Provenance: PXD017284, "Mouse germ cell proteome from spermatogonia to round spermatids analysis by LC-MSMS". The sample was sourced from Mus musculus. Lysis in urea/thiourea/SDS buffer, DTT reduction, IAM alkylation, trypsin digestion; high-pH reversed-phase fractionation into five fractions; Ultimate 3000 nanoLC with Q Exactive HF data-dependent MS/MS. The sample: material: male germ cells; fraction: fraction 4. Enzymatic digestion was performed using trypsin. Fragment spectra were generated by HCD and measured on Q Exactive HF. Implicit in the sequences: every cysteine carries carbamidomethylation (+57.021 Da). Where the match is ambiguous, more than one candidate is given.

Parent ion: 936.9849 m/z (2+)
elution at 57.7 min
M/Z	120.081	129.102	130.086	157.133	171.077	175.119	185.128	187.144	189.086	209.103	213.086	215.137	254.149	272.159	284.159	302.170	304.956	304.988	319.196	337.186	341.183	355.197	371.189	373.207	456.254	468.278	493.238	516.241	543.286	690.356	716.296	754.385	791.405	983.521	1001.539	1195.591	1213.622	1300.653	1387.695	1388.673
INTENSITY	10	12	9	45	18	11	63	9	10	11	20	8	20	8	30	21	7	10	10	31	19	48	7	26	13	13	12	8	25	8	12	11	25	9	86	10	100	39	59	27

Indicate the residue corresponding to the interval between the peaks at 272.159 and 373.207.
It works out to 101.048, which fits threonine (T) (residue mass 101.048).

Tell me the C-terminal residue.
Lysine (K).

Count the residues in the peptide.
Peptide length = 18 residues.

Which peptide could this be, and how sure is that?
{"ALSTLSSPDPLTFSHATK": "confident, 99%"}

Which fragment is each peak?
319.196 is y3 | 456.254 is y4 | 543.286 is y5 | 690.356 is y6 | 791.405 is y7 | 1001.539 is y9 | 1213.622 is y11 | 1300.653 is y12 | 1387.695 is y13 | 185.128 is b2 | 272.159 is b3 | 373.207 is b4 | 129.102 is y1-H2O | 130.086 is y1-NH3 | 302.170 is y3-NH3 | 983.521 is y9-H2O | 1195.591 is y11-H2O | 254.149 is b3-H2O | 355.197 is b4-H2O | 468.278 is b5-H2O | 157.133 is a2 | 171.077 is internal ST-H2O | 187.144 is internal TL-CO | 189.086 is internal ST | 209.103 is internal HA | 213.086 is internal PD | 215.137 is internal TL | 120.081 is imm(F)

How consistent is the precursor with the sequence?
The error is -4.1 ppm, given a calculated m/z of 936.9887.